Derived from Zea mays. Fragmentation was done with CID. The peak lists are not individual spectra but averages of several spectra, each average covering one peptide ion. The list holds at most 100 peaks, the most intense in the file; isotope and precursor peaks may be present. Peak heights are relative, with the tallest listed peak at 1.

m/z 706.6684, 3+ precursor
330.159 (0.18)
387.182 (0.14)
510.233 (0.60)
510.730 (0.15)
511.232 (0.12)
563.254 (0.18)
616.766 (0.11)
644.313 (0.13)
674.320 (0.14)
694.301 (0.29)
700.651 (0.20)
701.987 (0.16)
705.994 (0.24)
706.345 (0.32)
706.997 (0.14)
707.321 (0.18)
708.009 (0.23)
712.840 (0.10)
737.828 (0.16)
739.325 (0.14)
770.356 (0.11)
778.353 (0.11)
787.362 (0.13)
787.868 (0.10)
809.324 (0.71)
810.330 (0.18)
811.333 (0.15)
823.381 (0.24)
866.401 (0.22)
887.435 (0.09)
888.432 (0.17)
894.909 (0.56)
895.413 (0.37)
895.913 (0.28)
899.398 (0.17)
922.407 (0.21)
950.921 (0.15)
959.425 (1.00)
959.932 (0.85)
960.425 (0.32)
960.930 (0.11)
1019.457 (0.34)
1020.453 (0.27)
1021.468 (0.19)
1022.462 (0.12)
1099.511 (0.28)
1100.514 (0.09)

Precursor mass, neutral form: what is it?
2116.983 Da, where the mass equals 3 times (m/z − 1.00728).

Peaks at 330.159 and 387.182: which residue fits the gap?
The interval measures 57.023 and matches glycine (G), residue mass 57.021.

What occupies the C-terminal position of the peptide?
Lysine, K.

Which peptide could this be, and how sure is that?
  SLEGSAVKDPDPLDMSEEAK (near certain, 99%)

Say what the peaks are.
959.425: y18^2 | 959.932: y18^2 M+1 | 809.324: y7 | 510.233: y9^2 | 894.909: y17^2 | 895.413: y17^2 M+1 | 1019.457: y9 | 960.425: y18^2 M+2 | 694.301: y6 | 895.913: y17^2 M+2 | 1099.511: b11 | 1020.453: y9 M+1 | 866.401: y16^2 | 922.407: y8 | 700.651: prec-18^3 | 1021.468: y9 M+2 | 810.330: y7 M+1 | 330.159: b3 | 563.254: y5 | 737.828: y13^2 | 811.333: y7 M+2 | 510.730: y9^2 M+1 | 950.921: b18^2 | 387.182: b4 | 644.313: b7 | 787.362: y14^2 | 1022.462: y9 M+3 | 511.232: y9^2 M+2 | 960.930: y18^2 M+3 | 778.353: b15^2 | 787.868: y14^2 M+1 | 712.840: b14^2 | 887.435: b9 | 1100.514: b11 M+1

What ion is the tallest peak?
The peak at m/z 959.425 is y18^2: the last 18 residues (EGSAVKDPDPLDMSEEAK), charge 2+.

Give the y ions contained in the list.
y5, y6, y7, y8, y9, y13, y14, y16, y17 and y18.

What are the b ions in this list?
b3, b4, b7, b9, b11, b14, b15 and b18.